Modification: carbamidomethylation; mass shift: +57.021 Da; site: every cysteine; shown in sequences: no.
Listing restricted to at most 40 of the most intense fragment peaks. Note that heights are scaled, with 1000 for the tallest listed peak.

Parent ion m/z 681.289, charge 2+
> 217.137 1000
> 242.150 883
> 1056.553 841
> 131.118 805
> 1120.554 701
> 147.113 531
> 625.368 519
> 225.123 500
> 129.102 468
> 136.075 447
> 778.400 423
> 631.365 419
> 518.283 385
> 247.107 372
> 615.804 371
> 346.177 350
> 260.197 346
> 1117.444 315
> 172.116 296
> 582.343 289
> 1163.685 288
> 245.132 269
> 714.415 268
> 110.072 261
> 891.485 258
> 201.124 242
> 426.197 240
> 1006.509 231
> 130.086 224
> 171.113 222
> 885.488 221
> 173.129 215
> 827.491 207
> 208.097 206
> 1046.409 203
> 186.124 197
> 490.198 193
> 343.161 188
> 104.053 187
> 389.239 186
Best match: MLAGCLMDCYK (confidence 0.90)
Modifications: only the fixed ones | Chemical formula: C56H92N14O17S4 | Calculated monoisotopic mass: 1360.5648 Da | Cleavages seen: 3 of 10 | Measured neutral mass: 1360.563 Da | Stretches of unproven order: M1-L2, G4-Y10
Annotated peaks: y_1 (147.113), y_8 (1046.409), y_9 (1117.444), b_2 (245.132), y_1-H2O (129.102), y_1-NH3 (130.086), a_2 (217.137), int. LAG (242.150), Imm-M (104.053), Imm-Y (136.075)

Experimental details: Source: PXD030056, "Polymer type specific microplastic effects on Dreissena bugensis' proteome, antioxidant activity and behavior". Source species: Dreissena rostriformis bugensis. Experimental condition: material: digestive gland. The digestion used trypsin. Data acquired on Q Exactive HF-X.